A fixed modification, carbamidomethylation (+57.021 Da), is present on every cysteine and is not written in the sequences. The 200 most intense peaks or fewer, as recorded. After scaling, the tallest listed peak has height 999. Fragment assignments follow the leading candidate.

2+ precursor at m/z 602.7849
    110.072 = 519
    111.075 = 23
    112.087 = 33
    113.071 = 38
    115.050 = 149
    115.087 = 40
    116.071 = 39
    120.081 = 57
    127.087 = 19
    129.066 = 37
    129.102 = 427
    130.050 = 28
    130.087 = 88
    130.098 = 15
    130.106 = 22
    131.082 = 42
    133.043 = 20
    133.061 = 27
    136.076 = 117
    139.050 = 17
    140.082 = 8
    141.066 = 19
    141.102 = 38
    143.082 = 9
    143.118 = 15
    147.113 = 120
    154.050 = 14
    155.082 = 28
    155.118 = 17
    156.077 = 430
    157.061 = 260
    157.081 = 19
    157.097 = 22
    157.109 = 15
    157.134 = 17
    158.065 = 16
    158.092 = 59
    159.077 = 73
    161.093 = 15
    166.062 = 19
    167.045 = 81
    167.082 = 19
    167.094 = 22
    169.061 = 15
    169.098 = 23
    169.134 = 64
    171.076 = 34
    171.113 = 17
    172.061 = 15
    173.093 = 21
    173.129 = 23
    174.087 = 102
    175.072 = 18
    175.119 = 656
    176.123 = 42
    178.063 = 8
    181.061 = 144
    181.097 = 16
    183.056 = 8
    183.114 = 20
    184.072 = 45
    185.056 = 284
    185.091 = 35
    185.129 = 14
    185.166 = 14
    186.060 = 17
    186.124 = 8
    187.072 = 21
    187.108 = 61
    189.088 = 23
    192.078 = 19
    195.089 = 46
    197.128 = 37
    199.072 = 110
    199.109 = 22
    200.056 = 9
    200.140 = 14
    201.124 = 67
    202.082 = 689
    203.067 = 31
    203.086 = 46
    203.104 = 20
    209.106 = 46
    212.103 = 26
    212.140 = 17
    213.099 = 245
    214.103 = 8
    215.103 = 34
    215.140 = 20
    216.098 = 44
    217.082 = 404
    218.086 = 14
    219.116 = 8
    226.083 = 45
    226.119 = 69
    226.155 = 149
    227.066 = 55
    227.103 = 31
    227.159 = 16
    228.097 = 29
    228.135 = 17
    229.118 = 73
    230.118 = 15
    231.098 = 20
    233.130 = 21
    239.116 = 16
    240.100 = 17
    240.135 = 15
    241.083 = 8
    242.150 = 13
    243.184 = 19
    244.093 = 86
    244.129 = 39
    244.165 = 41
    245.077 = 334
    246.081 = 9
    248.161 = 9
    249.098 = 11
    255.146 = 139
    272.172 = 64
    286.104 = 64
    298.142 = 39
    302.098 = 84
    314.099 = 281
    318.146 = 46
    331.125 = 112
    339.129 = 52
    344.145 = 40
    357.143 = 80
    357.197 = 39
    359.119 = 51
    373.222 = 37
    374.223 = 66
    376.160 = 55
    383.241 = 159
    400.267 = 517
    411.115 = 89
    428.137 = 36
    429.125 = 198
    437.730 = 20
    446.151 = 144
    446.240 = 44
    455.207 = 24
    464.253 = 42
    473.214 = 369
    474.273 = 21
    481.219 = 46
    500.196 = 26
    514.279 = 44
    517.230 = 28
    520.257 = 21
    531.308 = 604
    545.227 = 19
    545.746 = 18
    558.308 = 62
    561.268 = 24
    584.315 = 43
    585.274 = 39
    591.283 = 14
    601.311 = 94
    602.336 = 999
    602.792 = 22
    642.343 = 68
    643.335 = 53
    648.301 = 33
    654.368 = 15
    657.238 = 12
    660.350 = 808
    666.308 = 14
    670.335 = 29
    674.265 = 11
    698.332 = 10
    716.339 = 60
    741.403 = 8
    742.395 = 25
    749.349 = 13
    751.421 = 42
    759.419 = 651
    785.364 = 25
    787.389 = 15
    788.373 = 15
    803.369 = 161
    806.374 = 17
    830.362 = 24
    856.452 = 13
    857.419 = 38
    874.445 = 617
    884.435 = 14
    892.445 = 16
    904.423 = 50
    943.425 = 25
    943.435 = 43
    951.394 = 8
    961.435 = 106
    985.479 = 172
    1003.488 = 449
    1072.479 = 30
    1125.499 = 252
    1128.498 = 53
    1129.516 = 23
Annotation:
175.119 → y1 +R
400.267 → y3 +PK
531.308 → y4 +M
660.350 → y5 +E
759.419 → y6 +V
874.445 → y7 +D
437.730 → y7 2+
1003.488 → y8 +E
202.082 → b2 +SN
331.125 → b3 +E
446.151 → b4 +D
674.265 → b6 +VE
157.109 → y1-H2O
158.092 → y1-NH3
383.241 → y3-NH3
514.279 → y4-NH3
642.343 → y5-H2O
741.403 → y6-H2O
742.395 → y6-NH3
857.419 → y7-NH3
985.479 → y8-H2O
184.072 → b2-H2O
185.056 → b2-NH3
314.099 → b3-NH3
428.137 → b4-H2O
429.125 → b4-NH3
657.238 → b6-NH3
174.087 → a2
187.108 → internal-DV-CO
201.124 → internal-VE-CO
215.103 → internal-DV
216.098 → internal-NE-CO
217.082 → internal-ED-CO
226.083 → internal-NE-H2O
226.155 → internal-PK
227.066 → internal-ED-H2O
229.118 → internal-VE
244.093 → internal-NE
245.077 → internal-ED
344.145 → internal-EDV
357.197 → internal-MPK
359.119 → internal-NED
112.087 → imm(R-NH3)
176.123 → y1 M+1
203.086 → b2 M+1
218.086 → internal-ED-CO M+1
227.159 → internal-PK M+1
246.081 → internal-ED M+1
Best match: SNEDVEMPKR, probability 99%
Modifications: none | Elemental formula: C48H81N15O19S | Calculated monoisotopic mass: 1203.5554 Da | Precursor error: -0.1 ppm | Backbone bonds with an ion: 7 of 9 | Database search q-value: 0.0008 | Order not shown by the fragments: S1-N2, P8-K9

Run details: Species in the dataset: Spodoptera frugiperda and Trichoplusia ni. Sample details: strain: Sf21; material: cells; extract: tryptic peptides, high pH reversed-phase prefractionated; method: MaxQuant Andromeda peak list, HCD FTMS. The sample was digested using trypsin. Peaks come from MaxQuant's processed lists, in which most multiply charged fragments are given as 1+.